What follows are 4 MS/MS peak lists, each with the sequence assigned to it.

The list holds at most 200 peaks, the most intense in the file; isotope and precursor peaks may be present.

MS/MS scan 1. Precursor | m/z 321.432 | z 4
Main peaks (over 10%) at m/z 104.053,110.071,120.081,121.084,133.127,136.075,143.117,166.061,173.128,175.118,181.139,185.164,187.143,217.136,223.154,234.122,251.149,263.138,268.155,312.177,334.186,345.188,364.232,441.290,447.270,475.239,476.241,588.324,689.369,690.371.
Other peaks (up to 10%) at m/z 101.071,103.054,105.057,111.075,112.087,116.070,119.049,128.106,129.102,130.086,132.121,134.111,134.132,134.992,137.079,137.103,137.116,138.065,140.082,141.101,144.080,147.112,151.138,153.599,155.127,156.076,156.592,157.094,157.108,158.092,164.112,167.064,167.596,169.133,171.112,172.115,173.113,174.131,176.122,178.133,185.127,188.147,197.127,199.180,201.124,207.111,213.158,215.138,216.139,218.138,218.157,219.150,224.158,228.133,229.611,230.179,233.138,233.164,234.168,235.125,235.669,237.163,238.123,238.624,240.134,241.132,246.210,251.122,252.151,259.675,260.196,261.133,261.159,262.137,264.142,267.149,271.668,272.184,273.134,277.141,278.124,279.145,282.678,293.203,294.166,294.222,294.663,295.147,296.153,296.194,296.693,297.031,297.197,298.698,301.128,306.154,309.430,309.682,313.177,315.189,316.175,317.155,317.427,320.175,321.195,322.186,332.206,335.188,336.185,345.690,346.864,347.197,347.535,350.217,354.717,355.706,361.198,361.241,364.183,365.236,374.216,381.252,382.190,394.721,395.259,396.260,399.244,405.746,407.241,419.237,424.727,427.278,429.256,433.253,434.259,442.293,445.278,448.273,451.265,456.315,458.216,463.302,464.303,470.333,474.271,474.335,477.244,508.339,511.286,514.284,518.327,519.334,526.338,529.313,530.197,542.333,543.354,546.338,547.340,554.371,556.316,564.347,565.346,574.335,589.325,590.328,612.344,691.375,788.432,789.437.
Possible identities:
  MLHLVTLYHR	high, 99%
Explained intensity: 41% | Bonds covered: 8 of 9 | Source protein: Nesprin-1 (SYNE1, Q8NF91) | Species: Homo sapiens | Residues the ladder does not order: M1-L2
Peaks accounted for:
110.071 → immonium H
475.239 → y3
104.053 → immonium M
136.075 → immonium Y
175.118 → y1
312.177 → y2
689.369 → y5
476.241 → y3 iso1
588.324 → y4
217.136 → a2
364.232 → int(LHL)
690.371 → y5 iso1
345.188 → y5++
589.325 → y4 iso1
295.147 → y2-NH3
238.123 → y3++
156.592 → y2++
313.177 → y2 iso1
347.197 → y8+++ iso1
346.864 → y8+++
382.190 → b3
451.265 → y7++
458.216 → y3-NH3
137.079 → immonium Y iso1
788.432 → y6
158.092 → y1-NH3
111.075 → immonium H iso1
112.087 → immonium R-NH3
789.437 → y6 iso1
365.236 → int(LHL) iso1
294.166 → y2-H2O
294.663 → y4++
350.217 → int(HLV)
477.244 → y3 iso2
176.122 → y1 iso1
157.094 → y2++ iso1
394.721 → y6++
345.690 → y5++ iso1
463.302 → int(LHLV)
218.138 → a2 iso1
157.108 → y1-H2O
691.375 → y5 iso2
336.185 → y5-H2O++
105.057 → immonium M iso1
347.535 → y8+++ iso2
590.328 → y4 iso2
229.611 → y3-NH3++
238.624 → y3++ iso1
296.153 → y2-NH3 iso1
464.303 → int(LHLV) iso1

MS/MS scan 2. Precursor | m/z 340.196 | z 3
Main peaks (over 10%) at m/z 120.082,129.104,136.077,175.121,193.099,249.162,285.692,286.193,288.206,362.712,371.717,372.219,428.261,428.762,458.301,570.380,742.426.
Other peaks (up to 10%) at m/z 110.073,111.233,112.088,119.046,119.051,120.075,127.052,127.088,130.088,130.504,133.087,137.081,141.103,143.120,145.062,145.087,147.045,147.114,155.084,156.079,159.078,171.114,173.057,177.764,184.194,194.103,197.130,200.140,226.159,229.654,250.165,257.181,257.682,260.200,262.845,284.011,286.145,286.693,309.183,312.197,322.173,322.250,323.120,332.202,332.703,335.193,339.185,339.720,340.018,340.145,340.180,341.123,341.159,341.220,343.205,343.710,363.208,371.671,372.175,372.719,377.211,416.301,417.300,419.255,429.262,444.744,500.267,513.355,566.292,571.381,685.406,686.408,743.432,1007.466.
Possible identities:
  YIDNPKLR	high, 99%
Explained intensity: 55% | Bonds covered: 6 of 7 | Source protein: ATP-dependent RNA helicase DDX1 (DDX1, Q92499) | Species: Homo sapiens | Residues the ladder does not order: D3-N4
Peaks accounted for:
136.077 → immonium Y
371.717 → y6++
428.261 → y7++
372.219 → y6++ iso1
428.762 → y7++ iso1
249.162 → a2
742.426 → y6
362.712 → y6-H2O++
175.121 → y1
288.206 → y2
416.301 → y3
257.181 → y4++
137.081 → immonium Y iso1
429.262 → y7++ iso2
513.355 → y4
743.432 → y6 iso1
372.719 → y6++ iso2
419.255 → y7-H2O++
250.165 → a2 iso1
257.682 → y4++ iso1
226.159 → int(PK)
200.140 → y3-NH3++
112.088 → immonium R-NH3

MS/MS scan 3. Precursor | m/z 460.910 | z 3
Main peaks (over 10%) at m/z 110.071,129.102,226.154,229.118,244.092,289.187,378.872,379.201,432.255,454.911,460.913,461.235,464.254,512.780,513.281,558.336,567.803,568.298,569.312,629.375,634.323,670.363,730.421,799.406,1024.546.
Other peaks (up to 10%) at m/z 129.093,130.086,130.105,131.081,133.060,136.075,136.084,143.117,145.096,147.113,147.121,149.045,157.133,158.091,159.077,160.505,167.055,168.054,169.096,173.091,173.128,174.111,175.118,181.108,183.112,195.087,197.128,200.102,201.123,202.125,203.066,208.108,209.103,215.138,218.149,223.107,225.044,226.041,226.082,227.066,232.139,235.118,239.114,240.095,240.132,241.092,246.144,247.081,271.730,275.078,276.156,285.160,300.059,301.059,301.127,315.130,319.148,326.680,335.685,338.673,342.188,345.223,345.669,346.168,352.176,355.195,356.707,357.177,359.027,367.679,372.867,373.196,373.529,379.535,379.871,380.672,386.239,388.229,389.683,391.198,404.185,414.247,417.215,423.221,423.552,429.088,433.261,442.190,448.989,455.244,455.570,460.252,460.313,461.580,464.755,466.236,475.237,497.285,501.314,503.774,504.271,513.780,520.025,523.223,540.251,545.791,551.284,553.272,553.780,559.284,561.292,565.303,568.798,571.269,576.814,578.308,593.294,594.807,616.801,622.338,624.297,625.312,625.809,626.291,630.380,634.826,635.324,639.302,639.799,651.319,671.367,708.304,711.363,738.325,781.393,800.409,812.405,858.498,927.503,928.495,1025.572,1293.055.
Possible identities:
  IDQPKETHSIGR	high, 99%
Explained intensity: 53% | Bonds covered: 11 of 11 | Source protein: Ester hydrolase C11orf54 (C11orf54, Q9H0W9) | Species: Homo sapiens | Residues the ladder does not order: none
Peaks accounted for:
512.780 → y9++
460.913 → precursor+++
432.255 → y4
634.323 → y11++
568.298 → y10-NH3++
799.406 → y7
513.281 → y9++ iso1
110.071 → immonium H
244.092 → int(DQ)
567.803 → y10-H2O++
670.363 → y6
1024.546 → y9
464.254 → y8++
454.911 → precursor-H2O+++
226.154 → int(PK)
569.312 → y5
229.118 → b2
335.685 → y6++
503.774 → y9-H2O++
634.826 → y11++ iso1
201.123 → a2
568.798 → y10-NH3++ iso1
455.244 → precursor-H2O+++ iso1
345.223 → y3
927.503 → y8
175.118 → y1
285.160 → y5++
635.324 → y11++ iso2
625.312 → y11-H2O++
800.409 → y7 iso1
232.139 → y2
513.780 → y9++ iso2
355.195 → int(PKE)
357.177 → b3
391.198 → y7-H2O++
781.393 → y7-H2O
625.809 → y11-H2O++ iso1
239.114 → int(TH)
504.271 → y9-H2O++ iso1
711.363 → b6
326.680 → y6-H2O++
812.405 → b7
671.367 → y6 iso1
466.236 → b8-H2O++
565.303 → b5-NH3
342.188 → y9+++
576.814 → y10++
276.156 → y5-H2O++
594.807 → b11-H2O++
414.247 → y4-H2O
464.755 → y8++ iso1
475.237 → b8++
433.261 → y4 iso1
158.091 → y1-NH3
202.125 → a2 iso1

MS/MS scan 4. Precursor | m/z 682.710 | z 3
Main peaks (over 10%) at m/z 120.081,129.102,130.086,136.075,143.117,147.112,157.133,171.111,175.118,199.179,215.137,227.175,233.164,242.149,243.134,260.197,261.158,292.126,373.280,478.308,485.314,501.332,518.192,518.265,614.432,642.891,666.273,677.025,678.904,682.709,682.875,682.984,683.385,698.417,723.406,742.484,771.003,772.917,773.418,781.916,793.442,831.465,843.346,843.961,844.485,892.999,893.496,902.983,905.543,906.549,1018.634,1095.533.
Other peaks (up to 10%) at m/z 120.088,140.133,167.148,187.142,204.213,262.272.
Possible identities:
  LENDLEELALYQIQLLK with an M+1 precursor	fairly high, 85%
Explained intensity: 41% | Bonds covered: 9 of 16 | Source protein: Bifunctional coenzyme A synthase (COASY, Q13057) | Species: Homo sapiens | Residues the ladder does not order: L1-E2, N3-A9
Peaks accounted for:
136.075 → immonium Y
892.999 → y15-H2O++
905.543 → y7
893.496 → y15-H2O++ iso1
129.102 → y1-H2O
1018.634 → y8
215.137 → a2
906.549 → y7 iso1
147.112 → y1
243.134 → b2
742.484 → y6
614.432 → y5
373.280 → y3
501.332 → y4
130.086 → y1-NH3
260.197 → y2
187.142 → y3++

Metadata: The sample material stems from Homo sapiens. Digestion was done with trypsin. MS/MS fragmentation: HCD.